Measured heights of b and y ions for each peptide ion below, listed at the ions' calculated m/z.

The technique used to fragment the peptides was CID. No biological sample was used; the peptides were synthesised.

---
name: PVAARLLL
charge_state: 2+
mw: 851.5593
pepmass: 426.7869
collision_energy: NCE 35
masses: [197.1284, 245.1860, 268.1656, 304.6976, 339.2027, 361.2396, 495.3038, 514.3712, 585.4083, 608.3879, 656.4454, 721.4719, 755.5138]
heights: [23, 1, 5, 3, 1, 30, 2, 2, 10, 3, 100, 6, 8]
ion: ["b2", "y2", "b3", "b6^2", "b4", "b7^2", "b5", "y4", "y5", "b6", "y6", "b7", "y7"]

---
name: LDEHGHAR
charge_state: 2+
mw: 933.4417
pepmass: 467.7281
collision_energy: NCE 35
masses: [175.1190, 220.6219, 229.1183, 246.1561, 289.1513, 345.1537, 353.6726, 358.1609, 380.6723, 383.2150, 411.1861, 440.2365, 495.2198, 552.2413, 577.2953, 689.3002, 706.3380, 760.3373, 821.3649]
heights: [7, 4, 9, 10, 46, 100, 74, 3, 2, 13, 41, 65, 11, 7, 25, 5, 10, 6, 2]
ion: ["y1", "y4^2", "b2", "y2", "y5^2", "b6^2", "y6^2", "b3", "b7^2", "y3", "y7^2", "y4", "b4", "b5", "y5", "b6", "y6", "b7", "y7"]

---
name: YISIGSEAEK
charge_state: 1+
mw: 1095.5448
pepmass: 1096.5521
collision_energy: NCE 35
masses: [347.1925, 364.1867, 476.2351, 477.2708, 563.2672, 620.2886, 621.3243, 733.3727, 750.3668, 820.4047, 821.4039, 933.4888, 950.4465]
heights: [4, 2, 4, 2, 10, 46, 5, 26, 8, 100, 11, 7, 13]
ion: ["y3", "b3", "y4", "b4", "y5", "y6", "b6", "y7", "b7", "y8", "b8", "y9", "b9"]

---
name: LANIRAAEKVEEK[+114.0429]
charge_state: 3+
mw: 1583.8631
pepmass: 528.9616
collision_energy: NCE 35
masses: [185.1284, 261.1557, 390.1983, 484.2878, 509.2642, 519.2409, 568.3566, 587.3148, 598.3433, 618.3093, 639.3937, 643.8568, 662.8646, 700.8782, 710.4308, 736.3968, 839.4734]
heights: [5, 11, 4, 4, 7, 7, 2, 4, 16, 2, 2, 9, 36, 84, 4, 100, 5]
ion: ["b2", "y1", "y2", "b9^2", "y8^2", "y3", "b5", "y9^2", "b11^2", "y4", "b6", "y10^2", "b12^2", "y11^2", "b7", "y12^2", "b8"]

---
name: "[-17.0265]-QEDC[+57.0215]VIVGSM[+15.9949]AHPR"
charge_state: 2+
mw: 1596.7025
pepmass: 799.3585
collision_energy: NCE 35
masses: [241.0819, 272.1717, 356.1089, 409.2306, 480.2677, 492.2582, 516.1395, 541.7924, 615.2079, 621.8077, 627.3032, 679.3212, 714.3351, 728.2920, 771.3566, 827.3604, 870.4250, 884.3818, 971.4139, 983.5091, 1082.5775, 1326.5453]
heights: [2, 20, 8, 8, 6, 3, 16, 2, 42, 19, 6, 4, 13, 38, 100, 9, 71, 2, 2, 38, 3, 27]
ion: ["b2", "y2", "b3", "y3", "y4", "y9^2", "b4", "y10^2", "b5", "y11^2", "y5", "y12^2", "y6", "b6", "y7", "b7", "y8", "b8", "b9", "y9", "y10", "b12"]

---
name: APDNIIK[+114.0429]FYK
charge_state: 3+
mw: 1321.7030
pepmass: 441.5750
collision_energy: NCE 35
masses: [147.1128, 169.0972, 229.1259, 284.1241, 310.1761, 350.1949, 398.1670, 406.7369, 433.7402, 457.2445, 463.2789, 507.2744, 511.2511, 520.3004, 577.8138, 588.8060, 624.3351, 626.3402, 699.3824, 812.4665, 866.4730]
heights: [9, 3, 13, 2, 28, 30, 20, 29, 15, 54, 3, 2, 98, 5, 45, 4, 32, 80, 100, 8, 2]
ion: ["y1", "b2", "y3^2", "b3", "y2", "y4^2", "b4", "y5^2", "b7^2", "y3", "y6^2", "b8^2", "b5", "y7^2", "y8^2", "b9^2", "b6", "y9^2", "y4", "y5", "b7"]